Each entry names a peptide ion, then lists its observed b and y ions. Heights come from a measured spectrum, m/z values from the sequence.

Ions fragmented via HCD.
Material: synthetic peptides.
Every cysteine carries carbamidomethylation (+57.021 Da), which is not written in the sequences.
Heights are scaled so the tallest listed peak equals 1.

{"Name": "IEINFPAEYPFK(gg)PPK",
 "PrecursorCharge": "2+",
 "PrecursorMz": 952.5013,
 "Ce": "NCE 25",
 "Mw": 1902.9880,
 "x": [243.134,244.166,341.218,356.218,470.261,617.329,644.340,717.874,774.896,827.477,831.438,895.959,914.462,990.541,1077.525,1119.583,1190.620,1287.673,1434.742,1548.785,1563.784],
 "I": [0.13,0.02,0.41,0.06,0.10,0.19,0.13,0.11,0.06,0.19,0.10,0.05,0.03,0.11,0.06,0.03,0.09,1.00,0.08,0.05,0.09],
 "ann": ["b2","y2","y3","b3","b4","b5","y10++","y11++","y12++","y6","y13++","y14++","b8","y7","b9","y8","y9","y10","y11","y12","b12"]}

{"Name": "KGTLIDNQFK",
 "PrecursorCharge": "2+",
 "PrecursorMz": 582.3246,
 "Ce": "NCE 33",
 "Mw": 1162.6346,
 "x": [147.113,186.124,287.171,294.181,371.708,400.255,422.240,435.738,509.272,513.340,536.283,628.366,651.310,742.409,764.394,870.468,877.478,978.525,1017.536,1035.547],
 "I": [0.91,0.67,0.21,1.00,0.21,0.39,0.21,0.06,0.03,0.39,0.76,0.45,0.85,0.21,0.76,0.36,0.33,0.27,0.21,0.85],
 "ann": ["y1","b2","b3","y2","b7++","b4","y3","b8++","b9++","b5","y4","b6","y5","b7","y6","b8","y7","y8","b9","y9"]}

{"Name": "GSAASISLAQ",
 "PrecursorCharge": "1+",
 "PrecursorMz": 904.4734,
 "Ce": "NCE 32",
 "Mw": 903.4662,
 "x": [147.076,218.114,287.135,331.198,374.167,418.230,487.251,574.283,687.367,758.404],
 "I": [0.70,1.00,0.54,0.16,0.58,0.25,0.30,0.21,0.20,0.20],
 "ann": ["y1","y2","b4","y3","b5","y4","b6","b7","b8","b9"]}